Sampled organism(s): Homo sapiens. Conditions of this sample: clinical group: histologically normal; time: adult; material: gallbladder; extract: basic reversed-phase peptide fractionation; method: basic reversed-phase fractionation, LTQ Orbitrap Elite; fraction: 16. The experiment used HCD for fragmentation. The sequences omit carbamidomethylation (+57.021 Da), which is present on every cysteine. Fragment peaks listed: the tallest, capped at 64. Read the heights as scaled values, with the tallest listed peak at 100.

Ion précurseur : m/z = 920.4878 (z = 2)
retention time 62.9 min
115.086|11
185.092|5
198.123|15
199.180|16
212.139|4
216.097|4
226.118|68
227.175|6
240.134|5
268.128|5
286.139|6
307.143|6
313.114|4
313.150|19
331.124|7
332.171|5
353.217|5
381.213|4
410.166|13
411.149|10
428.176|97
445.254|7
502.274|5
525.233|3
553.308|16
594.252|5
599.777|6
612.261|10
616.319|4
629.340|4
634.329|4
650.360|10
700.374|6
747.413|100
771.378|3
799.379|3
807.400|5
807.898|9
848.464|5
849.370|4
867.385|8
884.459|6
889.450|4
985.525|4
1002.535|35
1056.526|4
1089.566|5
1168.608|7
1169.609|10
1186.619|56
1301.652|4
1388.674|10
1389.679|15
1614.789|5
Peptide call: ILPQSDPSPGTPPHLGNL
Certainty: 0.99
PTMs: none
Chemical formula: C82H130N22O26
Calculated monoisotopic mass: 1838.9527 Da
Source protein: Tenascin-X (TNXB, P22105)
Order not shown by the fragments: P3-Q4, P9-G10, H14-L18
Fragment matches:
- 185.092: PS internal
- 198.123: PQ-CO internal
- 199.180: a2
- 216.097: QS internal
- 226.118: PQ internal
- 227.175: b2
- 286.139: y3-NH3
- 313.114: QSD-H2O internal
- 313.150: PQS internal
- 331.124: QSD internal
- 332.171: PPH internal
- 428.176: PQSD internal
- 445.254: PPHL internal
- 502.274: PPHLG internal
- 525.233: PQSDP internal
- 553.308: y5
- 612.261: PQSDPS internal
- 616.319: PPHLGN internal
- 650.360: y6
- 747.413: y7
- 807.400: y16++
- 848.464: y8
- 1002.535: y10
- 1089.566: y11
- 1168.608: y12-H2O
- 1169.609: y12-H2O M+1
- 1186.619: y12
- 1301.652: y13
- 1388.674: y14
- 1389.679: y14 M+1